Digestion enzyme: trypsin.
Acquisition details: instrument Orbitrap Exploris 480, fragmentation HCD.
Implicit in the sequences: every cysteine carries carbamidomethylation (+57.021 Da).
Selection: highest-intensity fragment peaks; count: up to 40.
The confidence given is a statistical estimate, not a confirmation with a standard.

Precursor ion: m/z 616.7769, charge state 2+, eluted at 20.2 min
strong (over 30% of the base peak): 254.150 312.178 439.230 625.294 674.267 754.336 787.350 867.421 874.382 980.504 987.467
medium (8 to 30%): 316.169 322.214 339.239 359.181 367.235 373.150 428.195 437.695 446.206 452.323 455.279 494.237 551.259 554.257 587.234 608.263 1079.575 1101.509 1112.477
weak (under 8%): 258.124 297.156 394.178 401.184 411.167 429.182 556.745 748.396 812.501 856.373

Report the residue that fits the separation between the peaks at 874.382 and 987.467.
The gap amounts to 113.085; the matching residue is leucine or isoleucine (L/I) at residue mass 113.084.

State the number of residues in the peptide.
A total of 10 residues.

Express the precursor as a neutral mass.
The neutral mass is 1231.539 Da, from (m/z − 1.00728) × 2.

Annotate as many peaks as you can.
y_2 312.178, y_6++ 394.178, b_4-H2O 428.195, b_4-NH3 429.182, y_7++ 437.695, b_4 446.206, y_8++ 494.237, y_9++ 551.259, y_4 587.234, precursor-NH3++ 608.263, y_5 674.267, y_6 787.350, y_7-H2O 856.373, y_7 874.382, y_8 987.467, y_9 1101.509

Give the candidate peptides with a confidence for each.
MNLSLSCDHR (confident, 99%)

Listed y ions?
y2, y4, y5, y6, y7, y8 and y9.